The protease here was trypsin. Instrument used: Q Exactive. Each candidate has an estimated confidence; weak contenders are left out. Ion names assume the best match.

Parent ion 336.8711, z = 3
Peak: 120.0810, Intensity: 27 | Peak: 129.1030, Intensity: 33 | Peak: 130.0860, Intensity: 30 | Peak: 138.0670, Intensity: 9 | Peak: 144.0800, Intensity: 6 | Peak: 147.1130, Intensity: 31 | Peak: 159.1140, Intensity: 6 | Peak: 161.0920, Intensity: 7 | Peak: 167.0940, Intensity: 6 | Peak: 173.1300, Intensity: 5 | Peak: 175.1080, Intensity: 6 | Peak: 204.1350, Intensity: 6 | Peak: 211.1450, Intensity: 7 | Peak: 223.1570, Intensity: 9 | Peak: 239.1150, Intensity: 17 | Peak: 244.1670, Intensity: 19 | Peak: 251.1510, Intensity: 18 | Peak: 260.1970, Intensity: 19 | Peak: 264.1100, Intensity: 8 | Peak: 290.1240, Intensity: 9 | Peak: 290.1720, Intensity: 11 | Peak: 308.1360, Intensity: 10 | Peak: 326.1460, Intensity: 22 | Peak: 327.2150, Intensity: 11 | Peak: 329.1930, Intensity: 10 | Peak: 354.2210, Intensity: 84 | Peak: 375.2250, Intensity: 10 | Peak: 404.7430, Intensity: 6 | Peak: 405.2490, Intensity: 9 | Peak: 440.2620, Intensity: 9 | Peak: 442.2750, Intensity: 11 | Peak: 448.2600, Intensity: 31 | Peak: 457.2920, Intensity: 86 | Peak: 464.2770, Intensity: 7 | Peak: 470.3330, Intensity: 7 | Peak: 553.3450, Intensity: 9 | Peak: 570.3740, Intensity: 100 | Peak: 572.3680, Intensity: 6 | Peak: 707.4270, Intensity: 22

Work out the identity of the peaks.
ion	m/z
y1	147.1130
y2	244.1670
y4	457.2920
y5	570.3740
y6	707.4270
y6^2	354.2210
y7^2	404.7430
y8^2	448.2600
y1-H2O	129.1030
y1-NH3	130.0860
y4-NH3	440.2620
y5-NH3	553.3450
a2	173.1300
int HL-CO	223.1570
int TH	239.1150
int HL	251.1510
int STH-H2O	308.1360
int STH	326.1460
int LGR	327.2150
int HLGR	464.2770

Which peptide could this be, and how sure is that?
LSTHLGRPK (prob. 99%)

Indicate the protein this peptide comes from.
Phosphoglycerate kinase 1, chloroplastic (PGK1, Q9LD57), residues 136 to 144; number of other genes with the same peptide: 2.